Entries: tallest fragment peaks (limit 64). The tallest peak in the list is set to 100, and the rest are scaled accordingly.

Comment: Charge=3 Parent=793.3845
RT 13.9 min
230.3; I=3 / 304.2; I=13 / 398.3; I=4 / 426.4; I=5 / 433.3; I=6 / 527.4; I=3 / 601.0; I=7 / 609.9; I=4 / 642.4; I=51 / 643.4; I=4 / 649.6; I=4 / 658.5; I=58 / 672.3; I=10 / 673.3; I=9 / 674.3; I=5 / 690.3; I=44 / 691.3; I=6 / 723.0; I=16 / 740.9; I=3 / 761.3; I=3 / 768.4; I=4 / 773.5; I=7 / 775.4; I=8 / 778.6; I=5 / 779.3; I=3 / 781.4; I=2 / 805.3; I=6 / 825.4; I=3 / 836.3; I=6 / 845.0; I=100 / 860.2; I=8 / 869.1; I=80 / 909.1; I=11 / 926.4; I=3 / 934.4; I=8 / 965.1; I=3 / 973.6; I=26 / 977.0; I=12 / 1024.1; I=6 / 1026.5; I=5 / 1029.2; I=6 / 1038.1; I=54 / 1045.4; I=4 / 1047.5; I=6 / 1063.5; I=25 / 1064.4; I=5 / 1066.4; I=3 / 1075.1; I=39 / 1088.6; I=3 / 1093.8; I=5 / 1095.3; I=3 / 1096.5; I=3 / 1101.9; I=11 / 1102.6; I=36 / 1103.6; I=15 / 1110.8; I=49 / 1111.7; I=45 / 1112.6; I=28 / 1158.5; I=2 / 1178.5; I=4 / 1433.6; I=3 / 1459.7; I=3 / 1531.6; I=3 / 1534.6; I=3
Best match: (+229.16)-PVTDSNK(+229.16)DEEDQEEER
Confidence: very strong
PTMs: a TMT 6/10/11-plex tag on the N-terminus and a TMT 6/10/11-plex tag on K7
Monoisotopic mass: 2377.1287 Da
Error: +1.3 ppm
Matched intensity: 66%
Backbone bonds with an ion: 14 of 15
From protein: Nucleolar complex protein 3 homolog (NOC3L, Q8WTT2)
Position in protein: 169-184
Observed mass: 2377.132 Da
Residues whose order the peaks leave open: S5-N6
Fragment assignments: y2 +ER (304.2), y3 +E (433.3), y5 +QE (690.3), y6 +D (805.3), y7 +E (934.4), y8 +E (1063.5), y9 +D (1178.5), y10(2+) +K(+229.16) (768.4), y12(2+) +SN (869.1), y13(2+) +D (926.4), y14(2+) +T (977.0), y15(2+) +V (1026.5), b2 +(+229.16)-PV (426.4), b3 +T (527.4), b4 +D (642.4), b7(2+) +SNK(+229.16) (601.0), b8(2+) +D (658.5), b9(2+) +E (723.0), b11(2+) +ED (845.0), b12(2+) +Q (909.1), b13(2+) +E (973.6), b14(2+) +E (1038.1), b15(2+) +E (1102.6), y5-H2O (672.3), y8-H2O (1045.4), a2 (398.3), b4+i (643.4), y5+i (691.3), y8+i (1064.4)

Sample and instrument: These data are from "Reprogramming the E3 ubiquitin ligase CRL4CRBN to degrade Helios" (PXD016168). In terms of species, the sample is from Homo sapiens. The sample: run type: fraction series; strain: Jurkat; material: cells; health: T-cell acute lymphoblastic leukemia cell line; time: 4 hours; tmt channels: vehicle (DMSO) x3, ALV1 1 µM, ALV2 1 µM; fraction: 1. Proteins were subjected to digestion with trypsin. The instrument was Orbitrap Fusion Lumos, and the fragmentation method was CID. Fragment masses are of low resolution, good to about 0.5 m/z.